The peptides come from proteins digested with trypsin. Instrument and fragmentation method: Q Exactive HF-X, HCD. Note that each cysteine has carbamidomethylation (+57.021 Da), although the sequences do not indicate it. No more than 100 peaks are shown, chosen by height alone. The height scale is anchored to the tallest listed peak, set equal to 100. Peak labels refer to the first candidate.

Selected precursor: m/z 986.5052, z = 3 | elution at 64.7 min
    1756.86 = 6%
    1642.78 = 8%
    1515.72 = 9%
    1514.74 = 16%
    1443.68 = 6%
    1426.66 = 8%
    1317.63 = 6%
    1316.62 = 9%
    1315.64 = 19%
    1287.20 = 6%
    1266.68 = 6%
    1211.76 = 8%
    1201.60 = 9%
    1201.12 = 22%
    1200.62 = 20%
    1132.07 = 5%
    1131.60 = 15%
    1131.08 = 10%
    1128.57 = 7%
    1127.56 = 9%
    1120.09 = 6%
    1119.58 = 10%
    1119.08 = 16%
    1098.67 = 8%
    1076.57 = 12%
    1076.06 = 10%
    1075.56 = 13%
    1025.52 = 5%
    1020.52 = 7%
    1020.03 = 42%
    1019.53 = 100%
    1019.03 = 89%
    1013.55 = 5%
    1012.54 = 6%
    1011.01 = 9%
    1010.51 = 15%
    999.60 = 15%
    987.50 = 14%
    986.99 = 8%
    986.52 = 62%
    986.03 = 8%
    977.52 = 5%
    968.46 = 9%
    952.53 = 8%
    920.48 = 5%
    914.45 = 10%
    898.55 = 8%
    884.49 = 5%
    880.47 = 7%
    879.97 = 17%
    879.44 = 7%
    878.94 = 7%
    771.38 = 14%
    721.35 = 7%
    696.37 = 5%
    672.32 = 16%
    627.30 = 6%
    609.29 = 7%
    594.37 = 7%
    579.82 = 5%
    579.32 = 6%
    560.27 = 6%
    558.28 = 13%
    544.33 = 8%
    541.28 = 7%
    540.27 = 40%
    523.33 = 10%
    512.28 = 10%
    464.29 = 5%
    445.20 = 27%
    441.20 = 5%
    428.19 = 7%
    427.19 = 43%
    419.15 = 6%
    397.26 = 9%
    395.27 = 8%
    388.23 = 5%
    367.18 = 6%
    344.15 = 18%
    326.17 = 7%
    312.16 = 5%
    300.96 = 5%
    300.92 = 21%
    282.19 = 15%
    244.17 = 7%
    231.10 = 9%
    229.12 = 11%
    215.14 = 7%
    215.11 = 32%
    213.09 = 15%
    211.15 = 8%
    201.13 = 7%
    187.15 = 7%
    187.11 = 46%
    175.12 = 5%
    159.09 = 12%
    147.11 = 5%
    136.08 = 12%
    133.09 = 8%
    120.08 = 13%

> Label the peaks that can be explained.
147.11 is y1; 397.26 is y3; 512.28 is y4; 672.32 is y5; 771.38 is y6; 884.49 is y7; 1012.54 is y8; 1127.56 is y9; 1315.64 is y11; 1443.68 is y12; 1514.74 is y13; 1642.78 is y14; 1019.03 is y18^2; 1075.56 is y19^2; 1119.08 is y20^2; 1200.62 is y21^2; 215.11 is b2; 344.15 is b3; 445.20 is b4; 558.28 is b5; 721.35 is b6; 1131.60 is b10; 1426.66 is y12-NH3; 1010.51 is y18-NH3^2; 427.19 is b4-H2O; 540.27 is b5-H2O; 187.11 is a2; 187.15 is int TL-CO; 201.13 is int SI; 211.15 is int IP; 213.09 is int ET-H2O; 215.14 is int TL; 229.12 is int VE; 231.10 is int ET; 282.19 is int PLA; 395.27 is int IPLA; 523.33 is int PLALQ; 594.37 is int PLALQA; 136.08 is Y immonium; 428.19 is b4-H2O iso1; 541.28 is b5-H2O iso1; 1011.01 is y18-NH3^2 iso1; 1019.53 is y18^2 iso1; 1020.03 is y18^2 iso2; 1076.06 is y19^2 iso1; 1076.57 is y19^2 iso2; 1119.58 is y20^2 iso1; 1128.57 is y9 iso1; 1201.12 is y21^2 iso1

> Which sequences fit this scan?
DVETLYSIPLALQAQGMDQIVCDHLK
Probability: 90%

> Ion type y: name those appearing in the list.
y1, y3, y4, y5, y6, y7, y8, y9, y11, y12, y13, y14, y18, y19, y20 and y21.

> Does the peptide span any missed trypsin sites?
Zero missed sites.

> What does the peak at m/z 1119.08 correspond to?
The peak at m/z 1119.08 is assigned to y20^2, which represents the last 20 residues (SIPLALQAQGMDQIVCDHLK), charge 2+.